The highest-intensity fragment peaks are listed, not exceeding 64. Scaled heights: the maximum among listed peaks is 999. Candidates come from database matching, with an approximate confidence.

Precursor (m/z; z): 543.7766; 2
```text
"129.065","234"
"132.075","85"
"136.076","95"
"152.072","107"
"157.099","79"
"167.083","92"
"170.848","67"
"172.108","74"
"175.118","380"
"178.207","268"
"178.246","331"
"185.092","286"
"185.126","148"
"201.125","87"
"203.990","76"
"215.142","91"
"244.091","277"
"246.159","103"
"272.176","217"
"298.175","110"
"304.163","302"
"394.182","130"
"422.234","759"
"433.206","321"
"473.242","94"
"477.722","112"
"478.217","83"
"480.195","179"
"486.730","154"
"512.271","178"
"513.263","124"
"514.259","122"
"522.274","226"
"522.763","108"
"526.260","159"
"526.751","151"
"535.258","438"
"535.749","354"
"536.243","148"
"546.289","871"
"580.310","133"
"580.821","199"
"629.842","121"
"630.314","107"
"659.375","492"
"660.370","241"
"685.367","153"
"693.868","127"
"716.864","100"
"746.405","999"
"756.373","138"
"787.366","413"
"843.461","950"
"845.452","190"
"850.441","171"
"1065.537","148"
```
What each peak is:
175.118 y_1 +R
304.163 y_2 +E
433.206 y_3 +E
546.289 y_4 +L
659.375 y_5 +I
746.405 y_6 +S
843.461 y_7 +P
422.234 y_7^2
129.065 b_2 +AG
244.091 b_3 +D
535.258 precursor-NH3^2
157.099 int PS-CO
167.083 int PS-H2O
185.092 int PS
201.125 int SI
298.175 int PSI
Hits:
1. AGDPSILEER - 0.99
Modifications: none
Elemental formula: C45H75N13O18
Calculated monoisotopic mass: 1085.5353 Da
Mass error: +3.1 ppm
Share of listed intensity explained: 52%
Backbone bonds with an ion: 8 of 9
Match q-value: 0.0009
Cleavage: one end was not made by the enzyme

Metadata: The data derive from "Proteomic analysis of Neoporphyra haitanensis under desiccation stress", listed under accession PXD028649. The material is from Pyropia haitanensis. Freeze-dried thalli lysed in SDT buffer, acetone-precipitated, trypsin-digested, desalted; peptides fractionated and analysed by nano-LC (Easy-nLC 1200, PepMap C18) MS/MS on an Orbitrap Fusion Lumos; label-free quantification. Experimental condition: material: thalli; treatment: desiccation to 5% relative water content. Protein digestion was performed with trypsin. Tandem mass spectra were obtained on Orbitrap Fusion Lumos by means of HCD fragmentation.